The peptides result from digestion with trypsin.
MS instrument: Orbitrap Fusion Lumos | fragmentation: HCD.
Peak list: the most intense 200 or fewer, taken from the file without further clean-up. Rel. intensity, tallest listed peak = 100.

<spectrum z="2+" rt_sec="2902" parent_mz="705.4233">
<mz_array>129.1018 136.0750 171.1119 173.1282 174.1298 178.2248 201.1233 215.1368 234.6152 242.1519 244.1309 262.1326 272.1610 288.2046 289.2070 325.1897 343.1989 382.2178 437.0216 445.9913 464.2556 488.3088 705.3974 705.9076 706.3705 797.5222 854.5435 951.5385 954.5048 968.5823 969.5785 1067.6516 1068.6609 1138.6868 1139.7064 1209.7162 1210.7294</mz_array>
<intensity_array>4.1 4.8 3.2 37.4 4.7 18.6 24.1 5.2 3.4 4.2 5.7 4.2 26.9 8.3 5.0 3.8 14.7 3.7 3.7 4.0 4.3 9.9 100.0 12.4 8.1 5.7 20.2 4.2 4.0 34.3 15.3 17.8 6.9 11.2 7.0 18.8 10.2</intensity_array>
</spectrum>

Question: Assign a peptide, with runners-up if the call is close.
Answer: TVAAVNGPLVILDK
Confidence in the match: 99%

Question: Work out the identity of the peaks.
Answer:
y4 488.3088
y7 797.5222
y8 854.5435
y9 968.5823
y10 1067.6516
y11 1138.6868
y12 1209.7162
b2 201.1233
b3 272.1610
b4 343.1989
y1-H2O 129.1018
y2-H2O 244.1309
b4-H2O 325.1897
a2 173.1282
internal VA 171.1119
internal VAA 242.1519
a2 iso1 174.1298
y9 iso1 969.5785
y10 iso1 1068.6609
y12 iso1 1210.7294

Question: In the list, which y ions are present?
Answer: y4, y7, y8, y9, y10, y11 and y12.